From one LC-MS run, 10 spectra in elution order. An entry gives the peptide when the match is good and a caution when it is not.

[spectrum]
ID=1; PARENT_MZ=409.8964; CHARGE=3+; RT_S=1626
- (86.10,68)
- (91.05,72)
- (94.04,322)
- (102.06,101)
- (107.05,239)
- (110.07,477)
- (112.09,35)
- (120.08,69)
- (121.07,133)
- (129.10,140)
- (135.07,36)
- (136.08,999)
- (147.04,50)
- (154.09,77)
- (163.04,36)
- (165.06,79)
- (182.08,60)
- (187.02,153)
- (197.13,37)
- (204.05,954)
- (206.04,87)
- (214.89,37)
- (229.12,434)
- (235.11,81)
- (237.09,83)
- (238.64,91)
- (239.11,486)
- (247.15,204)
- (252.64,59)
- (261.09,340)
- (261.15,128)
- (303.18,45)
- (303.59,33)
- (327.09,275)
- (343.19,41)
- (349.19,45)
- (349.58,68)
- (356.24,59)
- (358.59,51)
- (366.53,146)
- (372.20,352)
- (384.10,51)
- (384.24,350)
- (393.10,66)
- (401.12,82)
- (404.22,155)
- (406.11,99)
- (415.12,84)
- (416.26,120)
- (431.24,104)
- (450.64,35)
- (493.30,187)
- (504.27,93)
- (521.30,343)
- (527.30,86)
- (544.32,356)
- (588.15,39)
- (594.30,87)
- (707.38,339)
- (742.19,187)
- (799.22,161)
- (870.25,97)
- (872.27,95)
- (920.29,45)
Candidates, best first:
1. RINHYQQRL (prob. 99%)
Modifications: none
Elemental formula: C53H86N20O14
Monoisotopic mass: 1226.6632 Da
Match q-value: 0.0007
Peak assignments:
- y3, 416.26
- y4, 544.32
- y5, 707.38
- b3, 384.24
- b4, 521.30
- b4(2+), 261.15
- y4-NH3, 527.30
- b4-NH3, 504.27
- b4-NH3(2+), 252.64
- a3, 356.24
- a4, 493.30
- parent-NH3(3+), 404.22
- imm. L/I, 86.10
- imm. H, 110.07
- imm. R-NH3, 112.09
- imm. Y, 136.08

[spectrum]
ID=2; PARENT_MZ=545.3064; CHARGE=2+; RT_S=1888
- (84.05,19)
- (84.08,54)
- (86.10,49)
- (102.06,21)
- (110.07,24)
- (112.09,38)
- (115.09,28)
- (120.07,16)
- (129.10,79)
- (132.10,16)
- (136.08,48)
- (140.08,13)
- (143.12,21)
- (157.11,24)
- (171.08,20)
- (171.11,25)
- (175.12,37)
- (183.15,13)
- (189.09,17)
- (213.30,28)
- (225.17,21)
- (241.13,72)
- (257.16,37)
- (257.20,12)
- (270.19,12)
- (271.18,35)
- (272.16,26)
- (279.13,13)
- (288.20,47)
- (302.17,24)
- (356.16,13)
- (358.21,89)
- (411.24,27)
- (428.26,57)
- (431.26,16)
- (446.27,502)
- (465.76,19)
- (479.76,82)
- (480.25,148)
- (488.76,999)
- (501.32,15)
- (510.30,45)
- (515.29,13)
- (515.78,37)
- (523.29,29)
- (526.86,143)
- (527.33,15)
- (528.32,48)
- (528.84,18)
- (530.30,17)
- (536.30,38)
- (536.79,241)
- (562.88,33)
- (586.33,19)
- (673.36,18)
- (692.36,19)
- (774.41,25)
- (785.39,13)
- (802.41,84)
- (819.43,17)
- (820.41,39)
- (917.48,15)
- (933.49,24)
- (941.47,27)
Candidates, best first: unidentified

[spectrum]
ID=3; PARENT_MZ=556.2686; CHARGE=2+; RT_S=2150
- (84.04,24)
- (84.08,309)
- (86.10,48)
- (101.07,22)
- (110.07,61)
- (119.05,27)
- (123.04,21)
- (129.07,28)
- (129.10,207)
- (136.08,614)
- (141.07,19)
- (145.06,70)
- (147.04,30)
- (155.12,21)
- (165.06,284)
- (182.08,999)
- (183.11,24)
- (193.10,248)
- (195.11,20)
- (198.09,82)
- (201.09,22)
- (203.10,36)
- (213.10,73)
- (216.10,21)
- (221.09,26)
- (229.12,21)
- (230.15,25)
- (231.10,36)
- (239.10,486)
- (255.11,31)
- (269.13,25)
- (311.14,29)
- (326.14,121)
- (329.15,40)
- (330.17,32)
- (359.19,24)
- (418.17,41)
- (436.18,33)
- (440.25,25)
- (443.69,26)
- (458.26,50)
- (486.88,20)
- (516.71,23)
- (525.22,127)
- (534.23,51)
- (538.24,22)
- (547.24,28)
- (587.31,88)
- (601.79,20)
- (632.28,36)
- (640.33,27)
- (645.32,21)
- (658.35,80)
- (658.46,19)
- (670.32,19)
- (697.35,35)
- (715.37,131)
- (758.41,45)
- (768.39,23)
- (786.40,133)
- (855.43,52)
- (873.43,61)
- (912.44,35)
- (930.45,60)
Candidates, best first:
1. KTEVEAGASGY (prob. 99%)
Modifications: none
Elemental formula: C47H74N12O19
Monoisotopic mass: 1110.5193 Da
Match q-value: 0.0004
Peak assignments:
- y1, 182.08
- y2, 239.10
- y3, 326.14
- b2, 230.15
- b3, 359.19
- b4, 458.26
- b5, 587.31
- b6, 658.35
- b7, 715.37
- b8, 786.40
- b9, 873.43
- b10, 930.45
- y2-H2O, 221.09
- y5-H2O, 436.18
- b4-H2O, 440.25
- b6-H2O, 640.33
- b7-H2O, 697.35
- b8-H2O, 768.39
- b9-H2O, 855.43
- a8, 758.41
- internal AG-CO, 101.07
- internal AG, 129.07
- internal SG, 145.06
- internal GAS-H2O, 198.09
- internal EA, 201.09
- internal TE-CO, 203.10
- internal GAS, 216.10
- internal EV, 229.12
- internal TE, 231.10
- internal EAGA, 329.15
- internal TEV, 330.17
- imm. E-H2O, 84.04
- imm. K-NH3, 84.08
- imm. Y, 136.08

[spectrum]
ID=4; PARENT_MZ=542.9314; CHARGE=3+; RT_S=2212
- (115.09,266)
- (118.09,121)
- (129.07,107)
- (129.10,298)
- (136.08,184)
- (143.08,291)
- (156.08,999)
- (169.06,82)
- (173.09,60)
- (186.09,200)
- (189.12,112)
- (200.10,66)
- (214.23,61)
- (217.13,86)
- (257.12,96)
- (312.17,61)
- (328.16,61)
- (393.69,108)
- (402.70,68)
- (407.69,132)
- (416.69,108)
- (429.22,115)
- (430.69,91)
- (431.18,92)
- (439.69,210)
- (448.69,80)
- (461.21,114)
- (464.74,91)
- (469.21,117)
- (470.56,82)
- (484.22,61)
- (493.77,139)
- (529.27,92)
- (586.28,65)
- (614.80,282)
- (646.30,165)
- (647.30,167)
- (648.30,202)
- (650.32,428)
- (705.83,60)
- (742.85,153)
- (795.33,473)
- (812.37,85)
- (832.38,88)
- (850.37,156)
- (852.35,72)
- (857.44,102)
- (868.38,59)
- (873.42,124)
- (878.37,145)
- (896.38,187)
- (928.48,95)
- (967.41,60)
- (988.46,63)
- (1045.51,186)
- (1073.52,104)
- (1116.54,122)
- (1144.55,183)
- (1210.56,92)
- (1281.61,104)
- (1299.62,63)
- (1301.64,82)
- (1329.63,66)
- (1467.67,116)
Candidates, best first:
1. AAGQAGNEAGRFGQGVH (prob. 99%)
Modifications: none
Elemental formula: C67H103N25O23
Monoisotopic mass: 1625.7659 Da
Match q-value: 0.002
Peak assignments:
- y1, 156.08
- y3, 312.17
- y8, 857.44
- y9, 928.48
- y9(2+), 464.74
- y11(2+), 586.28
- y12(2+), 614.80
- y13, 1299.62
- y13(2+), 650.32
- y15(2+), 742.85
- b2, 143.08
- b3, 200.10
- b4, 328.16
- y13-H2O, 1281.61
- y14-NH3(2+), 705.83
- y15-NH3, 1467.67
- a2, 115.09
- internal AGQ, 257.12

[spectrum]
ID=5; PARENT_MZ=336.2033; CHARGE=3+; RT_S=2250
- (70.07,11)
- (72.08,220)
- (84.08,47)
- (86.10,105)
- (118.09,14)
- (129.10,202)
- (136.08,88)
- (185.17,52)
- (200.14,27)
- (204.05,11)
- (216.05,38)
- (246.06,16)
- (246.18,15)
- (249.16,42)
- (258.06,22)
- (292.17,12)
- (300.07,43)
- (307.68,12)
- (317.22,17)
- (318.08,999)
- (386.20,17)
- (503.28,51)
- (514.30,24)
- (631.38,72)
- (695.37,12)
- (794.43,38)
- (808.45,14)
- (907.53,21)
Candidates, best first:
1. VLYKGEAKV (prob. 99%)
Modifications: none
Elemental formula: C47H79N11O13
Monoisotopic mass: 1005.5859 Da
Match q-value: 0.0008
Peak assignments:
- y1, 118.09
- y2, 246.18
- y3, 317.22
- y5, 503.28
- y6, 631.38
- y8, 907.53
- y6-NH3(2+), 307.68
- a2, 185.17
- internal KGEA, 386.20
- imm. V, 72.08
- imm. K-NH3, 84.08
- imm. L/I, 86.10
- imm. Y, 136.08

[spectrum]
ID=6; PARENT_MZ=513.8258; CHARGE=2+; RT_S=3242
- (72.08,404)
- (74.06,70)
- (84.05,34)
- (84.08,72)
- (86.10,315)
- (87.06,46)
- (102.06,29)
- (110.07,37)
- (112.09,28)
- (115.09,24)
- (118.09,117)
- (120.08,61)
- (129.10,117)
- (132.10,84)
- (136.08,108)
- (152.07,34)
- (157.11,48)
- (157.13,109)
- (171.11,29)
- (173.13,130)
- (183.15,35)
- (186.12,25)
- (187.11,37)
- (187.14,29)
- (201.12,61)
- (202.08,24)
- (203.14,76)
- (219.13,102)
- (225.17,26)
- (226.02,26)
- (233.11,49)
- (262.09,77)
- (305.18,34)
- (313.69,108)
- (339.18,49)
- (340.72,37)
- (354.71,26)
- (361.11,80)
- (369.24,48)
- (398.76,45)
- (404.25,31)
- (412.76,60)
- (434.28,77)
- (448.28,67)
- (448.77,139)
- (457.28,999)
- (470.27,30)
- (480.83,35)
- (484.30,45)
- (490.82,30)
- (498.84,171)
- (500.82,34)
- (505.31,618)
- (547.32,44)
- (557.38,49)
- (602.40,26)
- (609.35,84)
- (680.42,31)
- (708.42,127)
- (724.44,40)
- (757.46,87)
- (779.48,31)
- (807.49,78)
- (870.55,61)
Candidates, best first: unassigned

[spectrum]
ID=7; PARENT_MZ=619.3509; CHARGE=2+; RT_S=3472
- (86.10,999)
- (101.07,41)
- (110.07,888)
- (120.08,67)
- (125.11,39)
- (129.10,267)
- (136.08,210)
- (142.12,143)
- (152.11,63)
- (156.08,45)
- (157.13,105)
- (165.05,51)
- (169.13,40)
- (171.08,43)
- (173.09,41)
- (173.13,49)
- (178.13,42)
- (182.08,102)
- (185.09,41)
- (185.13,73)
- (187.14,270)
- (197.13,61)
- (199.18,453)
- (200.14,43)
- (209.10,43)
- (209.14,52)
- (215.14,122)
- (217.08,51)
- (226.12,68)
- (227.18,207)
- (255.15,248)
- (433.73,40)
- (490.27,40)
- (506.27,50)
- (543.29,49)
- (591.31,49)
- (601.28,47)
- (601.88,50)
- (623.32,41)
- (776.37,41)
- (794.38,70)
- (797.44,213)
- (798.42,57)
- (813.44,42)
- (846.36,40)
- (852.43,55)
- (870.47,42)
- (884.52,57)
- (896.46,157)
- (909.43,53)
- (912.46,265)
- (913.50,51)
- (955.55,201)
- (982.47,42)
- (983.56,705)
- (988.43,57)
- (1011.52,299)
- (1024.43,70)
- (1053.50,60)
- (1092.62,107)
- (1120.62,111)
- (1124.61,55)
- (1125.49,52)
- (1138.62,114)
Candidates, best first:
1. LLVDERSVAHV (prob. 99%)
Modifications: none
Elemental formula: C54H92N16O17
Monoisotopic mass: 1236.6826 Da
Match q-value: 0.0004
Peak assignments:
- y2, 255.15
- y7, 797.44
- y8, 912.46
- y9, 1011.52
- y9(2+), 506.27
- y10, 1124.61
- b2, 227.18
- b7, 813.44
- b9, 983.56
- b10, 1120.62
- a2, 199.18
- a10, 1092.62
- internal AH, 209.10
- imm. L/I, 86.10
- imm. H, 110.07

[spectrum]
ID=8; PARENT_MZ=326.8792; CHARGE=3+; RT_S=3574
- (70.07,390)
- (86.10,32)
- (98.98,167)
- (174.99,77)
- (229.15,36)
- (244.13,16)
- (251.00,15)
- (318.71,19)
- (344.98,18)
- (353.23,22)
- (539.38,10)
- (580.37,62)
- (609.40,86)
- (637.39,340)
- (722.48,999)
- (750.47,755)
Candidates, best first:
1. RLGPRGLPL (prob. 90%)
Modifications: none
Elemental formula: C44H79N15O10
Monoisotopic mass: 977.6134 Da
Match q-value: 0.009
Peak assignments:
- y2, 229.15
- b5, 580.37
- b6, 637.39
- b7, 750.47
- a6, 609.40
- a7, 722.48
- imm. P, 70.07
- imm. L/I, 86.10

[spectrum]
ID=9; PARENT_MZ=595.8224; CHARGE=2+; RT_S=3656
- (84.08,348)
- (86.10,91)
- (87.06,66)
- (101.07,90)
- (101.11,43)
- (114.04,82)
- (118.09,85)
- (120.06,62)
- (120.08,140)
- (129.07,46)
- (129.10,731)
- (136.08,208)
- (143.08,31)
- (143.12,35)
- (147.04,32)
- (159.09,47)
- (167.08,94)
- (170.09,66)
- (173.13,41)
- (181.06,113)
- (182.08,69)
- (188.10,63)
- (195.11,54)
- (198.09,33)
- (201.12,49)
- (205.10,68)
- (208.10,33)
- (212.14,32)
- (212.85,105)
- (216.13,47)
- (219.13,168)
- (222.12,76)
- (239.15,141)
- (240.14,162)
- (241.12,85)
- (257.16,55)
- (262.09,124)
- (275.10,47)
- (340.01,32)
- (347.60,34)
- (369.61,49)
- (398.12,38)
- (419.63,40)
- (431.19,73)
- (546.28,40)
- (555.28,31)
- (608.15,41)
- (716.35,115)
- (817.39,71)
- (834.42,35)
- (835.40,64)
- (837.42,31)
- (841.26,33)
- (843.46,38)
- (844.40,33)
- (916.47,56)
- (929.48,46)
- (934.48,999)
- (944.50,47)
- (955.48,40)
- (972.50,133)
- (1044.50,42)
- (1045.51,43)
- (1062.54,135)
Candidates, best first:
1. KQPRWFETV (prob. 98%)
Modifications: none
Elemental formula: C56H83N15O14
Monoisotopic mass: 1189.6244 Da
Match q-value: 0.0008
Peak assignments:
- y1, 118.09
- y2, 219.13
- y6, 837.42
- y7, 934.48
- y8, 1062.54
- b2, 257.16
- b6, 843.46
- b7, 972.50
- y2-H2O, 201.12
- y7-H2O, 916.47
- y8-NH3, 1045.51
- b2-H2O, 239.15
- b2-NH3, 240.14
- b7-NH3, 955.48
- a1, 101.11
- internal PRWFE, 716.35
- imm. K-NH3, 84.08
- imm. Q, 101.07
- imm. F, 120.08
- imm. W, 159.09

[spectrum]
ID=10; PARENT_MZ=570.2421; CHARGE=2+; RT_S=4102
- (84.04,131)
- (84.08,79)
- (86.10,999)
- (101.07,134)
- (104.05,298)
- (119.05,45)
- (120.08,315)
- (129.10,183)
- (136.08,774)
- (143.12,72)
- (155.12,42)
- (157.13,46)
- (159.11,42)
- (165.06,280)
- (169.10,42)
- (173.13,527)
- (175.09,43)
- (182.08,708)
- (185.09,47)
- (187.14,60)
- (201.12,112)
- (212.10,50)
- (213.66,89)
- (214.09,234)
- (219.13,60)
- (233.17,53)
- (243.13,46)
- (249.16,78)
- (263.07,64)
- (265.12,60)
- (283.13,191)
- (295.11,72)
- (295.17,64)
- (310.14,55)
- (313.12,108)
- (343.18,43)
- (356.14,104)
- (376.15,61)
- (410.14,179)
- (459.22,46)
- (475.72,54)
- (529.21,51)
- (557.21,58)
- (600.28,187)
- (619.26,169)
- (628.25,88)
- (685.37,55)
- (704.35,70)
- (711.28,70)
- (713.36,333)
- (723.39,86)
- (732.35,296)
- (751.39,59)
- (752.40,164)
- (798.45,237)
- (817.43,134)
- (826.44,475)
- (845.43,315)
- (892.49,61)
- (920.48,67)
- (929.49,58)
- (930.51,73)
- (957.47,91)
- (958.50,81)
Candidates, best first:
1. FM[Oxidation]DFATQTY (prob. 99%)
Modifications: oxidation on M2
Elemental formula: C52H70N10O17S
Monoisotopic mass: 1138.4641 Da
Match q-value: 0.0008
Peak assignments:
- y1, 182.08
- y2, 283.13
- b2, 295.11
- b3, 410.14
- b4, 557.21
- b5, 628.25
- y2-H2O, 265.12
- b6-H2O, 711.28
- a4, 529.21
- imm. Q-NH3, 84.04
- imm. Q, 101.07
- imm. M, 104.05
- imm. F, 120.08
- imm. Y, 136.08

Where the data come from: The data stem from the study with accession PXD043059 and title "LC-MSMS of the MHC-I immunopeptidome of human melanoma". The sample derives from Homo sapiens. Experimental condition: extract: MHC class I immunoprecipitated peptides. The spectra come from peptides that were not subjected to protease digestion. The peptides were measured on orbitrap.